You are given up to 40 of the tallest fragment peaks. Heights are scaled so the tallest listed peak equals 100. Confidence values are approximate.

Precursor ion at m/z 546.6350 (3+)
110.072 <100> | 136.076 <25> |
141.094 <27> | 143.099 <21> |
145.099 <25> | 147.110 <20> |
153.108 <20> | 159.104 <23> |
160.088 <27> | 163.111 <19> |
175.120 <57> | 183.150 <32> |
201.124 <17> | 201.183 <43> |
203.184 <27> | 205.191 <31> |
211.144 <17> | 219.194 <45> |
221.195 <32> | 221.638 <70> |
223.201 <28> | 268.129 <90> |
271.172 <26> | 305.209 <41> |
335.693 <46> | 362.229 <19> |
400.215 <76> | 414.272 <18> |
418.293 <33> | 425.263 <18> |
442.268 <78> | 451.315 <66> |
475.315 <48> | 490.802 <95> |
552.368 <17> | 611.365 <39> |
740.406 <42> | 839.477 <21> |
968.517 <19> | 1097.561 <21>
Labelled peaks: 175.120 -> y1 +R, 425.263 -> y3 +LH, 611.365 -> y5 +SV, 740.406 -> y6 +E, 839.477 -> y7 +V, 968.517 -> y8 +E, 1097.561 -> y9 +E, 442.268 -> b1 +[+304.2054]-H, 221.638 -> b1(2+), 271.172 -> b2(2+) +V, 335.693 -> b3(2+) +E, 400.215 -> b4(2+) +E, 414.272 -> a1, 110.072 -> imm. H
Candidates:
1) [+304.2054]-HVEEVESVLHR [99%]
PTMs: an iTRAQ 8-plex tag on the N-terminus
Precursor mass error: -0.5 ppm
Share of listed intensity explained: 41%
Bond coverage: 8 of 10
Measured neutral mass: 1636.883 Da
Stretches of unproven order: S7-V8, L9-H10

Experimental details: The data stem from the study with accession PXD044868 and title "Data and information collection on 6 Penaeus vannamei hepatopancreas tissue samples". The biological material was derived from Penaeus vannamei. Sample details: material: hepatopancreas; treatment: white spot syndrome virus infection; time: 12 h post infection. The enzyme used for digestion was trypsin. Data acquired on Q Exactive HF.